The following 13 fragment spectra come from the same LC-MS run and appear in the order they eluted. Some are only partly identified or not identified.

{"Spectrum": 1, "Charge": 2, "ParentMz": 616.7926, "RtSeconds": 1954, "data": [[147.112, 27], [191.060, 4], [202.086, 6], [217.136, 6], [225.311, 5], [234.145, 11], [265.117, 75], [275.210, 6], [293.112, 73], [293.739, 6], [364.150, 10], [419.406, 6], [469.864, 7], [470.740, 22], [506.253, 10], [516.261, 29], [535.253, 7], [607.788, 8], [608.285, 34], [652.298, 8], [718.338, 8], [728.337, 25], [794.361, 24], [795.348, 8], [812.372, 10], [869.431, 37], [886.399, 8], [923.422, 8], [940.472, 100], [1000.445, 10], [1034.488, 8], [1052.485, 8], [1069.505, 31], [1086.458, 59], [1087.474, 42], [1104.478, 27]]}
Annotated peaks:
147.112	y1
275.210	y2
869.431	y7
940.472	y8
470.740	y8^2
1069.505	y9
535.253	y9^2
293.112	b2
364.150	b3
1086.458	b9
652.298	y5-NH3
1052.485	y9-NH3
265.117	a2
607.788	precursor-H2O^2
608.285	precursor-NH3^2
Assignment: YEATVEENKK + a sodium ion in place of a proton (+21.982 Da) (site open) (90%)
From protein: RCG31143 (Mycbp, A6IS38); Position in protein: 76-85; Species: Rattus norvegicus

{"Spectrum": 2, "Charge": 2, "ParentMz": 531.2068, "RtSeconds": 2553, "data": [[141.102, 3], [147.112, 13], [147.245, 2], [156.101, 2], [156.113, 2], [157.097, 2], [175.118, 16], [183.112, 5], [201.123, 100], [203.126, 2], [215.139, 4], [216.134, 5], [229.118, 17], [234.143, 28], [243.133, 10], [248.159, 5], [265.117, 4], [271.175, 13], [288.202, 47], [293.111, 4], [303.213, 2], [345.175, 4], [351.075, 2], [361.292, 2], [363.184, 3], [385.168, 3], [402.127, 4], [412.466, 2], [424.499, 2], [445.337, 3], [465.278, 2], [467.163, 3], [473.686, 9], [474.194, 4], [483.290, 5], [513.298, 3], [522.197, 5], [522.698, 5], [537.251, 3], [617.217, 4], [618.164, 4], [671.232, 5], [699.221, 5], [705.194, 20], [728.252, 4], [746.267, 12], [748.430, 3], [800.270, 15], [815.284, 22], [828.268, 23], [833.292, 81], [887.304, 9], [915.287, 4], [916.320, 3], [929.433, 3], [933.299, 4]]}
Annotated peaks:
147.112	y1
234.143	y2
363.184	y3
617.217	y5
746.267	y6
833.292	y7
473.686	y8^2
229.118	b2
699.221	b6
828.268	b7
915.287	b8
216.134	y2-H2O
345.175	y3-H2O
728.252	y6-H2O
815.284	y7-H2O
201.123	a2
671.232	a6
800.270	a7
887.304	a8
522.197	precursor-H2O^2
522.698	precursor-NH3^2
Assignment: DLSECEESK with a sodium ion in place of a proton (+21.982 Da) (unlocalised) (90%)

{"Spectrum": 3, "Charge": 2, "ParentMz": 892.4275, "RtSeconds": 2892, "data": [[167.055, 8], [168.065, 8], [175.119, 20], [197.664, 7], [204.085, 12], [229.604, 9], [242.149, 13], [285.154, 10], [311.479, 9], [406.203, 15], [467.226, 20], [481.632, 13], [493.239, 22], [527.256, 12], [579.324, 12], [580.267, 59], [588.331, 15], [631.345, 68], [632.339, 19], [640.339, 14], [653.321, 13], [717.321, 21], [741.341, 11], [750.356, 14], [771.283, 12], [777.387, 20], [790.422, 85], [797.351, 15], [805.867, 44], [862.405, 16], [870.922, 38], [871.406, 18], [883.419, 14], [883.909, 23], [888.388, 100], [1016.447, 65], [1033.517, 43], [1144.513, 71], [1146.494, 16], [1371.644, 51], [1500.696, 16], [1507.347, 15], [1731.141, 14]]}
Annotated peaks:
175.119	y1
406.203	y4
493.239	y5
580.267	y6
717.321	y7
888.388	y9
1016.447	y10
1144.513	y11
1371.644	y13
750.356	y14^2
285.154	b2
527.256	b4
640.339	b5
741.341	y14-H2O^2
805.867	y15-NH3^2
883.419	precursor-H2O^2
883.909	precursor-NH3^2
242.149	LQ internal
Assignment: [+43.0058]-LQQNLQQGNHSSGSSR (85%)
Chemical formula: C69H114N28O28; From protein: Myb-binding protein 1A (Mybbp1a, O35821); Position in protein: 1118-1133; Species: Rattus norvegicus

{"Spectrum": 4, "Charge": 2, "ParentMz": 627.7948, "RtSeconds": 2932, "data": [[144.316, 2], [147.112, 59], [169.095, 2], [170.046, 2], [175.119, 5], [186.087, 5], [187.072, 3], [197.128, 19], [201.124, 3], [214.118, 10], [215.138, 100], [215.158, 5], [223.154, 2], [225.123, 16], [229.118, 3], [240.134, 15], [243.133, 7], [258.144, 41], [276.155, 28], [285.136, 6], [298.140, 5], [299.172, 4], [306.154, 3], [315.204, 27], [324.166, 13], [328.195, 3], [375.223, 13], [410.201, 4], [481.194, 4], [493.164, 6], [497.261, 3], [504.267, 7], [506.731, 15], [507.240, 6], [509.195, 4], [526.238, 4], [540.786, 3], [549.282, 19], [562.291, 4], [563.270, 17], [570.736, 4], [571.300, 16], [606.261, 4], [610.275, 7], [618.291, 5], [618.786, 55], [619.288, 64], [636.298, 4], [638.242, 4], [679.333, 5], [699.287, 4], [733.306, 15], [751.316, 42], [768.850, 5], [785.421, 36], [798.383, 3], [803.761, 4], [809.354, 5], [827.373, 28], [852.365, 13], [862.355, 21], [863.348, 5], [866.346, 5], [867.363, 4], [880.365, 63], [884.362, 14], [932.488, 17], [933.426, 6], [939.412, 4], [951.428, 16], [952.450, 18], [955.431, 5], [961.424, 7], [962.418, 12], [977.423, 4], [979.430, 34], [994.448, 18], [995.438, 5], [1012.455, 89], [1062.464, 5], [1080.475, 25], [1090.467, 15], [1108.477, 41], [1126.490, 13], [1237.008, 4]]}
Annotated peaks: none made
Assignment: no reliable match

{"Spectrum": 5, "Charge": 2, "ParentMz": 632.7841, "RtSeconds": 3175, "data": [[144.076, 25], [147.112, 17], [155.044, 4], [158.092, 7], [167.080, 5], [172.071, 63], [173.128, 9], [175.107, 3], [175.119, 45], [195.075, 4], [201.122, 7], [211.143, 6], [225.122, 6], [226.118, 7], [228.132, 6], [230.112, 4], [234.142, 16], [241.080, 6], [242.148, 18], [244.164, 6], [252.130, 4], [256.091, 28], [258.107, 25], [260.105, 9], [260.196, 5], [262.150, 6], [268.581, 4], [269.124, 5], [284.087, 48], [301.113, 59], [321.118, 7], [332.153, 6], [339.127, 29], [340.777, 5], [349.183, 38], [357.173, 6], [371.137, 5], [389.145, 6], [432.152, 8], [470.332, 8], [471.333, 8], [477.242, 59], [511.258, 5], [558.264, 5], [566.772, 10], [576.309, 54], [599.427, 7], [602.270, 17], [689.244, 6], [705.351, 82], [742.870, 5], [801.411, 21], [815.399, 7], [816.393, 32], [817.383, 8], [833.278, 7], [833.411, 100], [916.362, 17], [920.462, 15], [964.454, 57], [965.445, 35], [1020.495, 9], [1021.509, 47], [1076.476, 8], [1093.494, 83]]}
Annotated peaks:
175.119	y1
262.150	y2
349.183	y3
477.242	y4
576.309	y5
705.351	y6
833.411	y7
964.454	y8
1093.494	y9
172.071	b1
301.113	b2
432.152	b3
158.092	y1-NH3
332.153	y3-NH3
815.399	y7-H2O
1076.476	y9-NH3
284.087	b2-NH3
144.076	a1
228.132	VQ internal
230.112	QE-CO internal
258.107	QE internal
260.105	MQ internal
357.173	QEV internal
371.137	EMQ-H2O internal
389.145	EMQ internal
Assignment: [+43.0058]-QEMQEVQSSR (90%)
Chemical formula: C48H81N17O21S; From protein: Heterogeneous nuclear ribonucleoproteins A2/B1 (Hnrnpa2b1, A7VJC2); Position in protein: 191-200; Species: Rattus norvegicus

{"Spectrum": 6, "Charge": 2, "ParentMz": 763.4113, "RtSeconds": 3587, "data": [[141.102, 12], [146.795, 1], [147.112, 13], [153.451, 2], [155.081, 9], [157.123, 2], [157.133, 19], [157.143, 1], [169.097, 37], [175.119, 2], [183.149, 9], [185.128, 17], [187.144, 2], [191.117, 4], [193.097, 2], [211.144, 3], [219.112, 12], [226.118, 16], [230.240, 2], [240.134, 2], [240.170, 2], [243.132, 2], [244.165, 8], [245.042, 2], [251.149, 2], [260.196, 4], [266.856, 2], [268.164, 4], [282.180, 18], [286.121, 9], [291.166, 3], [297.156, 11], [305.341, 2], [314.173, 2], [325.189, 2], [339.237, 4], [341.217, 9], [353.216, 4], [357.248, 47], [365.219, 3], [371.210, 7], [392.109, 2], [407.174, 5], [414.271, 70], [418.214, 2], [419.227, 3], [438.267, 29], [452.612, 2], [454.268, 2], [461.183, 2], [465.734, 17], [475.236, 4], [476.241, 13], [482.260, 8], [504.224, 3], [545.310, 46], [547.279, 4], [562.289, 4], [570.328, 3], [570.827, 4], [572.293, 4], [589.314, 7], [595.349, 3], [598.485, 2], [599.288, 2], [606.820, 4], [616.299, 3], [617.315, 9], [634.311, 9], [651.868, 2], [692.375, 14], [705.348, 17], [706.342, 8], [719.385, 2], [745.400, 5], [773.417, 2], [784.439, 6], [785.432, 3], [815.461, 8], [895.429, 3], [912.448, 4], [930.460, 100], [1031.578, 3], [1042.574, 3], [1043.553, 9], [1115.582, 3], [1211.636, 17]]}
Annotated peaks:
147.112	y1
291.166	y3
419.227	y5
476.241	y6
547.279	y7
634.311	y8
705.348	y9
930.460	y11
465.734	y11^2
1043.553	y12
1211.636	y14
185.128	b2
314.173	b3
482.260	b5
595.349	b6
616.299	y8-H2O
912.448	y11-H2O
157.133	a2
454.268	a5
282.180	PAL internal
297.156	PQA internal
Assignment: ALEPALPQASAGGAGSK picked at isotope +1 (90%)
Chemical formula: C65H109N19O23; From protein: Similar to C21orf70 protein (Slx9, F7F4R7); Position in protein: 30-46; Species: Rattus norvegicus

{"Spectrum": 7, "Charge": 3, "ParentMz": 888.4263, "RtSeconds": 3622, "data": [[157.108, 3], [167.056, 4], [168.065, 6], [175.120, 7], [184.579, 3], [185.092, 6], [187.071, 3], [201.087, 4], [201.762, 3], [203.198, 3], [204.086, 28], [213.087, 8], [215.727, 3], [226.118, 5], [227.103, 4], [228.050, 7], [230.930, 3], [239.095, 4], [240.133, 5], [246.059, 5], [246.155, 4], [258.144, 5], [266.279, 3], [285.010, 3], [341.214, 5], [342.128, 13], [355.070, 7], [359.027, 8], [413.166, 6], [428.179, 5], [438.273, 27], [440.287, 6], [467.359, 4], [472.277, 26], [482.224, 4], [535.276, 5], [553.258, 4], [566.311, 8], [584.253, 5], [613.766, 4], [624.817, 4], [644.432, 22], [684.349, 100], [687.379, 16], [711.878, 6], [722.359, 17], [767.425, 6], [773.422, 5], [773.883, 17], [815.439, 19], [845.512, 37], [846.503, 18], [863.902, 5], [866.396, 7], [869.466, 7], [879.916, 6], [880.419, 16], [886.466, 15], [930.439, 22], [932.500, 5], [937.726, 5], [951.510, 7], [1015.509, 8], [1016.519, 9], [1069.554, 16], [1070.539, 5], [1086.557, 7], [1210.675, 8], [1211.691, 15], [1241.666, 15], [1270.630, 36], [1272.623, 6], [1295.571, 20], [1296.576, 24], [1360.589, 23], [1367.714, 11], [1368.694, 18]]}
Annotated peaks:
175.120	y1
246.155	y2
687.379	y6
815.439	y7
886.466	y8
1015.509	y9
1086.557	y10
1270.630	y12
1367.714	y13
684.349	y13^2
258.144	b2
1295.571	b12
157.108	y1-H2O
535.276	y10-NH3^2
240.133	b2-H2O
553.258	b5-H2O
866.396	b8-NH3
482.224	b9-NH3^2
342.128	PDE internal
413.166	PDEA internal
428.179	PSEN internal
1016.519	y9 isotope
1296.576	b12 isotope
Assignment: EKPSENPTPDEAPPSAEAQAEQLAR picked at isotope +1 (90%)
Chemical formula: C111H176N32O44; From protein: Similar to human chromosome 8 open reading frame 33 (C7h8orf33, D3ZDG0); Position in protein: 159-183; Species: Rattus norvegicus

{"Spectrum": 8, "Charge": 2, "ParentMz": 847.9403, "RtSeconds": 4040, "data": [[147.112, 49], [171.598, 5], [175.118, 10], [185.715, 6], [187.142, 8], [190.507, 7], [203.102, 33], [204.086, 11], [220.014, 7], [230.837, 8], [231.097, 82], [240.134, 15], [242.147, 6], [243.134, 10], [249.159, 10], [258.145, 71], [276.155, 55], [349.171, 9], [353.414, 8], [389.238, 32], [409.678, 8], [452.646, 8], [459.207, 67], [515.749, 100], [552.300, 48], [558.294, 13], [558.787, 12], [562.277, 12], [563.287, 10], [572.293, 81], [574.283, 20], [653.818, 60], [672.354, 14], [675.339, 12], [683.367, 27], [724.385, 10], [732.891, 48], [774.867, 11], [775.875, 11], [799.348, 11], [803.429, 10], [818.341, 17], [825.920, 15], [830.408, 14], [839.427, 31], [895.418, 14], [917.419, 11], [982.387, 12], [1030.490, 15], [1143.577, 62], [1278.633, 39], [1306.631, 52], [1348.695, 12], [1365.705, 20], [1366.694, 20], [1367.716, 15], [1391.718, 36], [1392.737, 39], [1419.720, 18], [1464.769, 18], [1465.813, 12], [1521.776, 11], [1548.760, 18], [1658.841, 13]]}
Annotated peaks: none made
Assignment: no reliable match

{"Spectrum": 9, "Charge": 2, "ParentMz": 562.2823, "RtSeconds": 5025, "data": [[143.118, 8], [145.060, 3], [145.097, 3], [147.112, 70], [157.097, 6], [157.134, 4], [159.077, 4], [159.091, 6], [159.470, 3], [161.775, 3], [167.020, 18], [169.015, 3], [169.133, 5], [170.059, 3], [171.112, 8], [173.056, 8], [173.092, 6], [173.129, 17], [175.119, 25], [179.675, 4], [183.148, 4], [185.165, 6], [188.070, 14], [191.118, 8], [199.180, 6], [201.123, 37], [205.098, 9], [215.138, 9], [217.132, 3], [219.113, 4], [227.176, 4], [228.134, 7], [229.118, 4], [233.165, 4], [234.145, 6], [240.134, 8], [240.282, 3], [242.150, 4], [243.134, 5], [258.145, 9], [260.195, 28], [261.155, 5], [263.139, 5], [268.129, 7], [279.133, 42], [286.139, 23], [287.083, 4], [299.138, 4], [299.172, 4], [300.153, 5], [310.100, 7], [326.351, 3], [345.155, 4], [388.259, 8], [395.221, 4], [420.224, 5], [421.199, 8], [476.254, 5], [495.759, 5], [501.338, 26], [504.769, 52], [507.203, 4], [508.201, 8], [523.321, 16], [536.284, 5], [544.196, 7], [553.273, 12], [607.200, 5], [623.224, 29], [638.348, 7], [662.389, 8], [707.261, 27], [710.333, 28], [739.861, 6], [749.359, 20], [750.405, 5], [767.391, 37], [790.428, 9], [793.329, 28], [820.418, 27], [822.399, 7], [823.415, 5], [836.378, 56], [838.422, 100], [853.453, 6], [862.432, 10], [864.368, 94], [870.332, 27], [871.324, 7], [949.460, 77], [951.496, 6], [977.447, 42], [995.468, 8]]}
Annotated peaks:
147.112	y1
260.195	y2
388.259	y4
501.338	y5
638.348	y6
767.391	y7
838.422	y8
951.496	y9
476.254	y9^2
504.769	y10^2
173.056	b2
286.139	b3
623.224	b6
793.329	b8
864.368	b9
977.447	b10
820.418	y8-H2O
495.759	y10-H2O^2
268.129	b3-H2O
145.060	a2
258.145	a3
836.378	a9
949.460	a10
553.273	precursor-H2O^2
143.118	GL-CO internal
171.112	GL internal
242.150	GLA internal
Assignment: DGLAEDLGALK with a sodium ion in place of a proton (+21.982 Da); the site is not settled (90%)

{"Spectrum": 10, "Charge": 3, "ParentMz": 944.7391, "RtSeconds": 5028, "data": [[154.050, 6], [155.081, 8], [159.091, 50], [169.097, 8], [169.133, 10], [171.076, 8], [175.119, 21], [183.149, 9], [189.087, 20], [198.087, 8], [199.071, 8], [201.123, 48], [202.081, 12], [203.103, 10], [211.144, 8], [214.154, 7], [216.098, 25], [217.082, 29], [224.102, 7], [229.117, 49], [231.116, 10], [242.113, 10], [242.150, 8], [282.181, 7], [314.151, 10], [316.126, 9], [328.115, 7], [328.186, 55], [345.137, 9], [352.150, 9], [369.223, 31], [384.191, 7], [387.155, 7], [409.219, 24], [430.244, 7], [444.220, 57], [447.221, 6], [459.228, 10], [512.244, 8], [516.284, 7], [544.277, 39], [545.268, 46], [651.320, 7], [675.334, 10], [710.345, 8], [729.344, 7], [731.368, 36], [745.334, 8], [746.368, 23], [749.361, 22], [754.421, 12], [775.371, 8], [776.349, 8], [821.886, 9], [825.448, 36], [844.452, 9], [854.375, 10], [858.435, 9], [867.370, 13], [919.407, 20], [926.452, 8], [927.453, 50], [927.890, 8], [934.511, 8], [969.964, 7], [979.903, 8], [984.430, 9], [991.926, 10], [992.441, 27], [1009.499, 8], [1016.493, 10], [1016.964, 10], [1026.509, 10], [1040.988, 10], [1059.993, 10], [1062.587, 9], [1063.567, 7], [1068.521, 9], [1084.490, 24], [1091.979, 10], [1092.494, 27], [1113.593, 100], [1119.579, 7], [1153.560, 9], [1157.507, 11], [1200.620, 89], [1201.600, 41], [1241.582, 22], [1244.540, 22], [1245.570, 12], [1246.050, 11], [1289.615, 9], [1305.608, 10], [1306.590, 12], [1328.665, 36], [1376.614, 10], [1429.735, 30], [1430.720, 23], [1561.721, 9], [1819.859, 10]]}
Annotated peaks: none made
Assignment: no reliable match

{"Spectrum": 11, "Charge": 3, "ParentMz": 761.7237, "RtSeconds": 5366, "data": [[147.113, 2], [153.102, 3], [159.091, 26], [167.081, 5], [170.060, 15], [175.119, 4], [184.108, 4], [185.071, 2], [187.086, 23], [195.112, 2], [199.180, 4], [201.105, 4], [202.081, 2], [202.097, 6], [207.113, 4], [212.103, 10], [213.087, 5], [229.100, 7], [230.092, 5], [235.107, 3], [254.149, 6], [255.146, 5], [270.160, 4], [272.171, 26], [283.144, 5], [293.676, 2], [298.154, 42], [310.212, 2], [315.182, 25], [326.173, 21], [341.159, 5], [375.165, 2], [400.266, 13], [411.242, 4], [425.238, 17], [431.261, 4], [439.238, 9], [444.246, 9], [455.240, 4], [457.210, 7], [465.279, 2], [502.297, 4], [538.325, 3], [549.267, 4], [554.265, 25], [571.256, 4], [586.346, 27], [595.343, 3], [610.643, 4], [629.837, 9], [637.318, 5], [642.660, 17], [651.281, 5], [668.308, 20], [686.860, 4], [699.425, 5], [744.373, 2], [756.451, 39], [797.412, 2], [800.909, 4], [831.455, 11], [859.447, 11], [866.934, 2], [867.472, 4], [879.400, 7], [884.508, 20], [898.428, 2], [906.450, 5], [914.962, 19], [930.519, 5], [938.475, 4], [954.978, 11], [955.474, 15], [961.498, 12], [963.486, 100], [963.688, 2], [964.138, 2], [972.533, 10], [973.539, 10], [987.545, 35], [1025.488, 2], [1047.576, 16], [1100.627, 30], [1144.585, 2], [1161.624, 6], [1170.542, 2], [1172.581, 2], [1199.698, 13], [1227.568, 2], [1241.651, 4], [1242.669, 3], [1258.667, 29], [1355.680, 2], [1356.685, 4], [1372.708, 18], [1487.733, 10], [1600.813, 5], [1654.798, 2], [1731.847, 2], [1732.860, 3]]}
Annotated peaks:
175.119	y1
272.171	y2
400.266	y3
586.346	y4
293.676	y4^2
699.425	y5
756.451	y6
884.508	y7
1047.576	y8
1161.624	y9
1258.667	y10
629.837	y10^2
1372.708	y11
686.860	y11^2
1487.733	y12
744.373	y12^2
1600.813	y13
800.909	y13^2
1731.847	y14
914.962	y15^2
963.486	y16^2
642.660	y16^3
230.092	b1
455.240	b3
1025.488	b8
255.146	y2-NH3
1144.585	y9-NH3
1241.651	y10-NH3
1355.680	y11-NH3
906.450	y15-NH3^2
954.978	y16-NH3^2
341.159	b2-NH3
202.097	a1
184.108	NP-CO internal
195.112	PP internal
201.105	PM-CO internal
212.103	NP internal
229.100	PM internal
315.182	WK internal
375.165	PNY internal
439.238	PPMI internal
457.210	PMID internal
554.265	PPMID internal
571.256	PMIDN internal
668.308	PPMIDN internal
159.091	Imm-W
955.474	y16-NH3^2 isotope
1732.860	y14 isotope
Assignment: [+43.0058]-WKPPMIDNPNYQGIWKPR (55%) / WK[+43.0058]PPMIDNPNYQGIWKPR (30%)
Positional isomers that this scan does not fully resolve.
From protein: Calnexin (Canx, P35565); Position in protein: 384-401; Species: Rattus norvegicus

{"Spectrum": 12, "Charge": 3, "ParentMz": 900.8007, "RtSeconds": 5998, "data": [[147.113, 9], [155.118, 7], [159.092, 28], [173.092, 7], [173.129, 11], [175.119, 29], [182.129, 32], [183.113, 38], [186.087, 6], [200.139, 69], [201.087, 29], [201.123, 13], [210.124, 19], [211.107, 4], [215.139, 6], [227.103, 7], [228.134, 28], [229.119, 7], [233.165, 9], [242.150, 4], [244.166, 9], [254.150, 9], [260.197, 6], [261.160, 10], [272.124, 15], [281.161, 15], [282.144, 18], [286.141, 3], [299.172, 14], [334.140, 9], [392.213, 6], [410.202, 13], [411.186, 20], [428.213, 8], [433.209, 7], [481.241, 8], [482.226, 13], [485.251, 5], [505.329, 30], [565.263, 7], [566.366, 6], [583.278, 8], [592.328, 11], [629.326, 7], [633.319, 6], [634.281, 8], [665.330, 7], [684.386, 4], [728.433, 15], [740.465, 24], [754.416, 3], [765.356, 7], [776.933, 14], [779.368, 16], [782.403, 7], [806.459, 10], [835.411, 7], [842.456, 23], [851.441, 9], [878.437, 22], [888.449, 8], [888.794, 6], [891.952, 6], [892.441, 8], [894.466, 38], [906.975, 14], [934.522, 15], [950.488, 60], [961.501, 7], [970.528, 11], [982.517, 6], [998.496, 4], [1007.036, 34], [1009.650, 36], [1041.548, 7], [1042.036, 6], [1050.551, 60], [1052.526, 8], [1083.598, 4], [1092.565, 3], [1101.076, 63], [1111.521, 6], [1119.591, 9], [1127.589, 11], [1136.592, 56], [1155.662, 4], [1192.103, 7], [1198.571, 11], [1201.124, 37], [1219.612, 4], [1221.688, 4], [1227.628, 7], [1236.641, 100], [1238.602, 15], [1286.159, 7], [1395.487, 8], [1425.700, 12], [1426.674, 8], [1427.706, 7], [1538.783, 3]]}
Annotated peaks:
175.119	y1
740.465	y6
1009.650	y8
505.329	y8^2
776.933	y12^2
842.456	y13^2
906.975	y14^2
950.488	y15^2
1007.036	y16^2
1050.551	y17^2
1101.076	y18^2
1136.592	y19^2
1201.124	y20^2
1236.641	y21^2
1286.159	y22^2
228.134	b2
299.172	b3
428.213	b4
1221.688	y10-NH3
1041.548	y17-H2O^2
1042.036	y17-NH3^2
1092.565	y18-NH3^2
1127.589	y19-H2O^2
1192.103	y20-H2O^2
1227.628	y21-H2O^2
210.124	b2-H2O
211.107	b2-NH3
281.161	b3-H2O
282.144	b3-NH3
410.202	b4-H2O
411.186	b4-NH3
481.241	b5-H2O
482.226	b5-NH3
583.278	b6-NH3
782.403	b8-H2O
200.139	a2
894.466	precursor-H2O^3
173.092	AT internal
173.129	SI-CO internal
183.113	SI-H2O internal
201.087	AE internal
201.123	SI internal
229.119	DL internal
272.124	AEA internal
159.092	Imm-W
Assignment: QVAEATSISEMWQNDLRPLLIER picked at isotope +1 (99%)
Chemical formula: C117H191N33O38S; From protein: Glutaminyl-peptide cyclotransferase (Qpct, D4AC85); Position in protein: 56-78; Species: Rattus norvegicus

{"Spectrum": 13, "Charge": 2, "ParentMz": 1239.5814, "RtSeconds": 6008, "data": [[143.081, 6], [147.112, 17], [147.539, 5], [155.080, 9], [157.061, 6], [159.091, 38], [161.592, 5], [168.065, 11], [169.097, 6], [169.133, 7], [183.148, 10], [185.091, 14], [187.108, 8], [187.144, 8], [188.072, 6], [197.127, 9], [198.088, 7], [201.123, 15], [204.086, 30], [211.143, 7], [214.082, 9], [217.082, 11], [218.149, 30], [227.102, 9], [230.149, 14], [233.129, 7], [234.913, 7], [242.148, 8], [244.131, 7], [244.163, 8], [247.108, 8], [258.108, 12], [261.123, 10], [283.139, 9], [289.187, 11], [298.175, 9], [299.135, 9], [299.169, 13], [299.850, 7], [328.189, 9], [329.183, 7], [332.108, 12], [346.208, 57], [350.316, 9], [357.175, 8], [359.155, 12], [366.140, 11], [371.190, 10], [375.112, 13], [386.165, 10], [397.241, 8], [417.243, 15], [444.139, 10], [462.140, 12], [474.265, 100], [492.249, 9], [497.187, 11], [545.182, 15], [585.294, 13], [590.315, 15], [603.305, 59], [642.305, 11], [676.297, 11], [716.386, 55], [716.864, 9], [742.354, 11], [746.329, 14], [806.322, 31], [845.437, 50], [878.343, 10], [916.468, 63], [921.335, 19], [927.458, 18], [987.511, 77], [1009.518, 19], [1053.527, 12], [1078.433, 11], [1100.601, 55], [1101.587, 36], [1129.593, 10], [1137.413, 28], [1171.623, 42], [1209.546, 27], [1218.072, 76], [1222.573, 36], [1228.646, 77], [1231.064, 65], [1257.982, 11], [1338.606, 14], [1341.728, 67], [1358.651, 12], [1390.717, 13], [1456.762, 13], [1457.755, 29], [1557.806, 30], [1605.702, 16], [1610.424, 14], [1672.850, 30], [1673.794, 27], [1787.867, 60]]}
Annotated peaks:
147.112	y1
218.149	y2
289.187	y3
346.208	y4
417.243	y5
474.265	y6
603.305	y7
716.386	y8
845.437	y9
916.468	y10
987.511	y11
1100.601	y12
1171.623	y13
1228.646	y14
1341.728	y15
1456.762	y16
1557.806	y17
1672.850	y18
1787.867	y19
375.112	b3
462.140	b4
806.322	b7
921.335	b8
1137.413	b10
746.329	b14^2
201.123	y2-NH3
329.183	y4-NH3
585.294	y7-H2O
444.139	b4-H2O
545.182	b5-H2O
1231.064	precursor-NH3^2
143.081	AA internal
217.082	DT internal
230.149	TK internal
242.148	LGA internal
258.108	EGA internal
332.108	EDS internal
357.175	DLGA internal
359.155	KDD internal
371.190	IEGA internal
Assignment: [+43.0058]-SEDSTKDDTDLGALAAEIEGAGAAK (75%) / SEDSTK[+43.0058]DDTDLGALAAEIEGAGAAK (10%)
Positional isomers that this scan does not fully resolve.

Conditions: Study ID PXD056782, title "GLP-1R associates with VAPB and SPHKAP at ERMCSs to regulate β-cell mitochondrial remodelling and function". organism=Rattus norvegicus. The study asks how the activated GLP-1 receptor in pancreatic beta cells links to mitochondrial remodelling. Anti-FLAG co-immunoprecipitates from rat INS-1 832/3 cells stably expressing SNAP/FLAG-tagged human GLP-1R were analysed by label-free LC-MS/MS to define receptor interactors under vehicle versus brief agonist stimulation. Recorded for this sample: material: beta cell line (insulinoma cells); extract: anti-FLAG co-immunoprecipitate, on-bead tryptic digest. The proteins had been digested by trypsin. Acquisition: HCD on Q Exactive.